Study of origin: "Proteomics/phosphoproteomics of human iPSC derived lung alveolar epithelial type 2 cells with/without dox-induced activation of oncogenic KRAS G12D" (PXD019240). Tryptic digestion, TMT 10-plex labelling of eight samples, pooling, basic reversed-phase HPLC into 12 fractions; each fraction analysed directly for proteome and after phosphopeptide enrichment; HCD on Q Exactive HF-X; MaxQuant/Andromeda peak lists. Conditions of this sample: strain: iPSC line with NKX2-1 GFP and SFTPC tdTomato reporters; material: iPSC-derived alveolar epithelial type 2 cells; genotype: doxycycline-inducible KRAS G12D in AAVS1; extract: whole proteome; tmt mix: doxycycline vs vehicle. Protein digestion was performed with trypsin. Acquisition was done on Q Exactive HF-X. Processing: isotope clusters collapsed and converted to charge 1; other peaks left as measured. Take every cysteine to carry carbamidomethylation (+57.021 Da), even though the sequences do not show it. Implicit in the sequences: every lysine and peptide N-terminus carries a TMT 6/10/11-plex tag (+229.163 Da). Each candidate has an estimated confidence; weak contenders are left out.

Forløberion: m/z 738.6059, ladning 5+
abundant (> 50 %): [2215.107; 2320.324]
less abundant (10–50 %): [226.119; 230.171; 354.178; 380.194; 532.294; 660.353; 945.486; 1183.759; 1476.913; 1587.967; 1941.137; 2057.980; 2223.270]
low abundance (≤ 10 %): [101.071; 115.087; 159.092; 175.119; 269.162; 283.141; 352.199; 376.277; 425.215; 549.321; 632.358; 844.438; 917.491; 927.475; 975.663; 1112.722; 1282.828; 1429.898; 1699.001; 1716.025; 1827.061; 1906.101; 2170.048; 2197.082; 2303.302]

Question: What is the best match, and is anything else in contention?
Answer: SSQQPSTPQQAPPGQPQQGTFVAHKEIK
Confidence: firm
Close rivals: none found

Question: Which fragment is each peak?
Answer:
ion	m/z
immonium Q	101.071
internal QP	226.119
cleaved tag	230.171
internal PGQ	283.141
internal QQP	354.178
y1	376.277
internal PPGQ	380.194
internal PQQA	425.215
b3	532.294
a4	632.358
b4	660.353
b6	844.438
a7	917.491
b7-H2O	927.475
b7	945.486
y4	975.663
y5	1112.722
y6	1183.759
y7	1282.828
y8	1429.898
y10	1587.967
y11-NH3	1699.001
y11	1716.025
y12-NH3	1827.061
y13	1941.137
y16	2223.270
y17-NH3	2303.302
y17	2320.324

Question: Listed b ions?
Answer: b3, b4, b6 and b7.